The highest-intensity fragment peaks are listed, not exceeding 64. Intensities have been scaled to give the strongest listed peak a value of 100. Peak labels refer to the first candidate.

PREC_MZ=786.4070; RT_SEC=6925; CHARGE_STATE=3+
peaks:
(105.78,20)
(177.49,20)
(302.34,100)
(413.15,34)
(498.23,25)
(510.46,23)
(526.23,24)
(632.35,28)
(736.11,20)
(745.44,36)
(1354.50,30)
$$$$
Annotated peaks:
745.44,y6
413.15,b3
632.35,y5
526.23,b4
Rank 1: [Gln->pyro-Glu]-QDWIFSGQLQANGALIASLWR, 0.60
Measured neutral mass: 2356.199 Da

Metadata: In terms of species, the sample is from Saccharomyces cerevisiae. Experimental condition: material: isolated mitochondria; extract: digitonin-solubilised protein complexes, blue native gel slice; fraction: gel slice 113. The enzyme used for digestion was trypsin. Source instrument: Orbitrap Exploris 480.